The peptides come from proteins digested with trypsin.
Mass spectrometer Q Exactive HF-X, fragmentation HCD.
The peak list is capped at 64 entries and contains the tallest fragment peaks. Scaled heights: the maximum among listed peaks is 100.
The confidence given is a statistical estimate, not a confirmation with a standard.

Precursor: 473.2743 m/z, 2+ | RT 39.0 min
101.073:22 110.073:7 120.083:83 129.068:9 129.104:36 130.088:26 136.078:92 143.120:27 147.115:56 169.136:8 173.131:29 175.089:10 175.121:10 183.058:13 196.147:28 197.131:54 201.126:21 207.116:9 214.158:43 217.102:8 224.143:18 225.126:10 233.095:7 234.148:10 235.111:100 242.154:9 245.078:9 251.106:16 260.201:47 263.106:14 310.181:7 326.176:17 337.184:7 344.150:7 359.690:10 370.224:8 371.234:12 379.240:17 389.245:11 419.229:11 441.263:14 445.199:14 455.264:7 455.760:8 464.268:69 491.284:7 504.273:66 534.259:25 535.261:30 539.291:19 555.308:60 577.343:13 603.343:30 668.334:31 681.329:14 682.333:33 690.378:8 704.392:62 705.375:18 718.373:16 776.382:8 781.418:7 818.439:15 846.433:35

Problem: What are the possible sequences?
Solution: QLTVDEIK (0.99)

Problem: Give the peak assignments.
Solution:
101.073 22 a1
110.073 7 ?
120.083 83 ?
129.068 9 ?
129.104 36 y1-18
130.088 26 y1-17
136.078 92 ?
143.120 27 ?
147.115 56 y1
169.136 8 ?
173.131 29 ?
175.089 10 ?
175.121 10 ?
183.058 13 ?
196.147 28 ?
197.131 54 ?
201.126 21 ?
207.116 9 ?
214.158 43 a2
217.102 8 ?
224.143 18 b2-18
225.126 10 b2-17
233.095 7 ?
234.148 10 ?
235.111 100 ?
242.154 9 b2
245.078 9 ?
251.106 16 ?
260.201 47 y2
263.106 14 ?
310.181 7 ?
326.176 17 b3-17
337.184 7 ?
344.150 7 internal VDE
359.690 10 ?
370.224 8 ?
371.234 12 y3-18
379.240 17 ?
389.245 11 y3
419.229 11 ?
441.263 14 ?
445.199 14 internal TVDE
455.264 7 ?
455.760 8 ?
464.268 69 p-18^2
491.284 7 ?
504.273 66 y4
534.259 25 ?
535.261 30 ?
539.291 19 b5-18
555.308 60 ?
577.343 13 ?
603.343 30 y5
668.334 31 b6-18
681.329 14 ?
682.333 33 ?
690.378 8 ?
704.392 62 y6
705.375 18 ?
718.373 16 ?
776.382 8 ?
781.418 7 b7-18
818.439 15 ?
846.433 35 ?

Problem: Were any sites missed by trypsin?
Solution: It has none.

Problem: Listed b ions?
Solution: b2.

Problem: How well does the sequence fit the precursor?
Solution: The calculated m/z equals 473.2662; accordingly, the error equals +17.1 ppm.

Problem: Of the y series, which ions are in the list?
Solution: y1, y2, y3, y4, y5 and y6.